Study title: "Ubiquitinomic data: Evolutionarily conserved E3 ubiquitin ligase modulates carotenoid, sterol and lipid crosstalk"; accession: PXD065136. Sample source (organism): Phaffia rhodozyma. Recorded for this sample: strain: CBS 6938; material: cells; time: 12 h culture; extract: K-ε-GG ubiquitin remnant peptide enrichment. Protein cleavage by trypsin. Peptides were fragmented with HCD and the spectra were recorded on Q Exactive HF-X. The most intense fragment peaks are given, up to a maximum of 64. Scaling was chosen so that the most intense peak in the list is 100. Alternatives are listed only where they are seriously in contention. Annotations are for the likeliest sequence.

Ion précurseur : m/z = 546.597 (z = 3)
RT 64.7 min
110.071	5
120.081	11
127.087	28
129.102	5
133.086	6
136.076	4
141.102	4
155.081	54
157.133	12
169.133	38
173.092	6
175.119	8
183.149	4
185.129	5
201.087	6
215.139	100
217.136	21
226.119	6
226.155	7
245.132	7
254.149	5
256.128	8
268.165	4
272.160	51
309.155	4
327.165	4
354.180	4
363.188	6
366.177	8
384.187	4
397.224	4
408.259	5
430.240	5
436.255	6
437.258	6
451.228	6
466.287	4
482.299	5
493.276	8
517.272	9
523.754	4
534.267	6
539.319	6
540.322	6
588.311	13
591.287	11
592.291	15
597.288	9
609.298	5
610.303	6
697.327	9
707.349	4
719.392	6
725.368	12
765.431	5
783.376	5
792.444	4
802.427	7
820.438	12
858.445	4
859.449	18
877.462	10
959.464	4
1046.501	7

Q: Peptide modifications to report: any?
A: None to report.

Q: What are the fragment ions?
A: 175.12 is y1+ | 430.24 is y4+ | 517.27 is y5+ | 588.31 is y6+ | 725.37 is y7+ | 363.19 is y7++ | 959.46 is y9+ | 1046.50 is y10+ | 523.75 is y10++ | 597.29 is y11++ | 697.33 is y13++ | 245.13 is b2+ | 354.18 is y7-H2O++ | 217.14 is a2+ | 256.13 is internal ASP | 110.07 is imm(H) | 120.08 is imm(F)

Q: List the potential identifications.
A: {"LMAEFSSFHASPSAR": "99%"}

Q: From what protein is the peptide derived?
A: Transcriptional coactivator p100 (A0A0F7SXJ9), residues 694 to 708.

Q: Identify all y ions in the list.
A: y1, y4, y5, y6, y7, y9, y10, y11 and y13.

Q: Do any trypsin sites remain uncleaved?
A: None present.

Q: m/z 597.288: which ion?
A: That peak, m/z 597.288, is y11++: the last 11 residues (FSSFHASPSAR), charge 2+.